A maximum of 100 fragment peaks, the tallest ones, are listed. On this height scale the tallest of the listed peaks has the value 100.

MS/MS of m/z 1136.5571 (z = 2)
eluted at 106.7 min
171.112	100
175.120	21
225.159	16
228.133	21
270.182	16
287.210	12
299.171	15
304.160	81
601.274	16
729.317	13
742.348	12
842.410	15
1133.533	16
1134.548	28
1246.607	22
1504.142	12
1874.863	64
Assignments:
171.11,b2
175.12,y1
228.13,int. VQ
270.18,b3
299.17,int. AVQ
304.16,y2
729.32,y5
842.41,y6
1133.53,y8
1246.61,y9
1874.86,y16
Interpretation: VAVQPGGC[+57.0215]SGLIYQLYFDER
Est. probability: 90%
Elemental formula: C102H154N26O31S; Monoisotopic mass: 2271.0994 Da; Share of listed intensity explained: 80%; Observed mass: 2271.100 Da; Order not fixed by the main ion series: V1-A2, P5-L11, Y13-Q14, Y16-D18

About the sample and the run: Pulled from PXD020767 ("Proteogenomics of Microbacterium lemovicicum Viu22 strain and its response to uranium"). The biological source of the sample is Microbacterium sp. LEw-1055. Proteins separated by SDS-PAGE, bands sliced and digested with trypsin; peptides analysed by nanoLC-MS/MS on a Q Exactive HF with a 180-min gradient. Recorded for this sample: strain: Viu22. Digested with trypsin. Recorded on Q Exactive HF.